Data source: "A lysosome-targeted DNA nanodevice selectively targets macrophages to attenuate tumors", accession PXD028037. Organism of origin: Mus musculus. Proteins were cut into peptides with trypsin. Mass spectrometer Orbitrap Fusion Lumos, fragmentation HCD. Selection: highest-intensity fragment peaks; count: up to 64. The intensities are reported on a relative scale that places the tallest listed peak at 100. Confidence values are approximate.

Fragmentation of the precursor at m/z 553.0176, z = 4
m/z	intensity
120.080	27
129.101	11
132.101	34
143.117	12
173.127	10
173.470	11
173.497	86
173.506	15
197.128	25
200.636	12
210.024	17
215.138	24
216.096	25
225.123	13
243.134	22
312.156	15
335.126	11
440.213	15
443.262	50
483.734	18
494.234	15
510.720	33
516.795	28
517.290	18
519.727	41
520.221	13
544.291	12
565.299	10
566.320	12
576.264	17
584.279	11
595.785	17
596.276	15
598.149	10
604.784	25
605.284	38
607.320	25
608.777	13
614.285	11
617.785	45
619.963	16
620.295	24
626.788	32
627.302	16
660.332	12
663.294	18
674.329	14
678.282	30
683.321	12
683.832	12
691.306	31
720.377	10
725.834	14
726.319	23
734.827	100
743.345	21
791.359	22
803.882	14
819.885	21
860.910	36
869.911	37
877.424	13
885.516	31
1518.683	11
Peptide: EISQLGISGDITLTSANHAMI with a calcium ion in place of two protons (+37.947 Da) (unlocalised)
Match probability: 0.40
Identified fragments:
120.080	27	?
129.101	11	?
132.101	34	y1+
143.117	12	?
173.127	10	?
173.470	11	?
173.497	86	?
173.506	15	?
197.128	25	?
200.636	12	?
210.024	17	?
215.138	24	a2+
216.096	25	?
225.123	13	b2-H2O+
243.134	22	b2+
312.156	15	b3-H2O+
335.126	11	?
440.213	15	b4-H2O+
443.262	50	?
483.734	18	?
494.234	15	?
510.720	33	?
516.795	28	?
517.290	18	?
519.727	41	?
520.221	13	?
544.291	12	?
565.299	10	?
566.320	12	?
576.264	17	?
584.279	11	?
595.785	17	?
596.276	15	?
598.149	10	?
604.784	25	?
605.284	38	?
607.320	25	?
608.777	13	?
614.285	11	?
617.785	45	?
619.963	16	?
620.295	24	?
626.788	32	?
627.302	16	?
660.332	12	?
663.294	18	?
674.329	14	?
678.282	30	?
683.321	12	?
683.832	12	?
691.306	31	y13++
720.377	10	?
725.834	14	?
726.319	23	y7-NH3+
734.827	100	y14++
743.345	21	y7+
791.359	22	y15++
803.882	14	?
819.885	21	y16++
860.910	36	?
869.911	37	?
877.424	13	?
885.516	31	?
1518.683	11	?